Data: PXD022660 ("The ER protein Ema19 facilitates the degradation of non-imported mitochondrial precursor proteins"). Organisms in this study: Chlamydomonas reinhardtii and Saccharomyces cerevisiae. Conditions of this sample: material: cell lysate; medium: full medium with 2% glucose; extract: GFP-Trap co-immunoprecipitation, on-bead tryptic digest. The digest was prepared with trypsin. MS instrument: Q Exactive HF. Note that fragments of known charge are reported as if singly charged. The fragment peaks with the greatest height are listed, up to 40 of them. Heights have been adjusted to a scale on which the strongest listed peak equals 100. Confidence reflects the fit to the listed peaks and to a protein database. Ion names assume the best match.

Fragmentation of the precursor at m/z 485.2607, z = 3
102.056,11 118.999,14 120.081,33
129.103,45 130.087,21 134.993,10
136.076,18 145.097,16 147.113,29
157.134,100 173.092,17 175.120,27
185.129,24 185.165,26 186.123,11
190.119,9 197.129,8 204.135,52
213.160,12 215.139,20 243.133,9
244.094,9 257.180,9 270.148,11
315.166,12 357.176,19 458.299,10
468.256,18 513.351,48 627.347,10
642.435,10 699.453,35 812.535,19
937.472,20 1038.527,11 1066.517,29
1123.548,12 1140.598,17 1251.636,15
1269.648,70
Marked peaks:
- 157.134: a_2
- 1269.648: y_10
- 204.135: y_2
- 129.103: y_1-H2O
- 120.081: F immonium
- 147.113: y_1
- 185.129: b_2
- 130.087: y_1-NH3
- 215.139: internal IE-CO
- 136.076: Y immonium
- 1140.598: y_9
- 1251.636: y_10-H2O
- 315.166: y_3-H2O
- 102.056: E immonium
- 186.123: y_2-H2O
- 243.133: internal IE
Possible peptides:
1. AIELLRDYFEGK (90%)
Mods: none
Formula: C67H104N16O20
Calculated monoisotopic mass: 1452.7613 Da
Error: -0.7 ppm
Explained intensity: 54%
Bond coverage: 4 of 11
Precursor neutral mass: 1452.760 Da
Residues the ladder does not order: A1-I2, L4-E10